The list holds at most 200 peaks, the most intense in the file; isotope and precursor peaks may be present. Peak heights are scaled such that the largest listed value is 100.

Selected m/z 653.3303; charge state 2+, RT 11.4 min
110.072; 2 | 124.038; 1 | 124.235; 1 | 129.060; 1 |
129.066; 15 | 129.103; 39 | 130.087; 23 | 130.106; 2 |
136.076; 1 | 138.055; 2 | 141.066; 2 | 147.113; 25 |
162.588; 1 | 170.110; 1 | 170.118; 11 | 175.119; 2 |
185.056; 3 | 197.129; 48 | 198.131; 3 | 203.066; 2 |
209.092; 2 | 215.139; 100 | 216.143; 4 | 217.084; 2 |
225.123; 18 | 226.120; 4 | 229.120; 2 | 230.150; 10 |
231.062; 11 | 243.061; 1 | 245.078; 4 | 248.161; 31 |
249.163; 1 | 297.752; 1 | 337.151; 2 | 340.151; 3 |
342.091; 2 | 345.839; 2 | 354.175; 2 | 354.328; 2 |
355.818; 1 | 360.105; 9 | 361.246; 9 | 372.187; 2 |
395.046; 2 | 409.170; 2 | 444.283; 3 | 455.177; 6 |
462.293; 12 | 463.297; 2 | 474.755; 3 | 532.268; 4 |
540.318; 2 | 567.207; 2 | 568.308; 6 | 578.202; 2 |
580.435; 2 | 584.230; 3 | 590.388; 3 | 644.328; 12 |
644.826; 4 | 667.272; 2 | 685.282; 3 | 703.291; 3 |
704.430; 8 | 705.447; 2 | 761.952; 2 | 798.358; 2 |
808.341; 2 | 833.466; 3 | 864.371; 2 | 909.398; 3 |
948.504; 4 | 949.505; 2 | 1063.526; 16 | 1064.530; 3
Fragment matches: 129.103 = y1-H2O; 130.087 = y1-NH3; 130.106 = y1-H2O isotope; 147.113 = y1; 203.066 = int(DD-CO); 215.139 = a2; 216.143 = a2 isotope; 217.084 = int(DE-CO); 225.123 = b2-H2O; 229.120 = int(ID); 230.150 = y2-H2O; 231.062 = int(DD); 245.078 = int(DE); 248.161 = y2; 249.163 = y2 isotope; 340.151 = b3-H2O; 360.105 = int(DDE); 361.246 = y3; 372.187 = int(ENK); 444.283 = y4-H2O; 455.177 = b4-H2O; 462.293 = y4; 463.297 = y4 isotope; 474.755 = y8++; 532.268 = y9++; 590.388 = y5; 644.328 = p-H2O++; 644.826 = p-H2O++ isotope; 704.430 = y6; 833.466 = y7; 948.504 = y8; 949.505 = y8 isotope; 1063.526 = y9; 1064.530 = y9 isotope
Ranking:
* EIDDENKTLTK | very high
Elemental formula: C54H92N14O23 | Monoisotopic mass: 1304.6460 Da | Precursor mass error: +0.1 ppm | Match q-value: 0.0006 | Neutral mass: 1304.646 Da | Residues whose order the peaks leave open: E1-I2

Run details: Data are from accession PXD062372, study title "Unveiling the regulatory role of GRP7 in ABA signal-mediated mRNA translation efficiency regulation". The sample derives from Arabidopsis thaliana. Conditions of this sample: material: seedlings, 3 days old; strain: Col-0; genotype: wild type (no FLAG tag); extract: anti-FLAG immunoprecipitate; method: in-gel digest, nanoLC-MS/MS Q Exactive. Digestion of the proteins employed trypsin. Ions fragmented via HCD.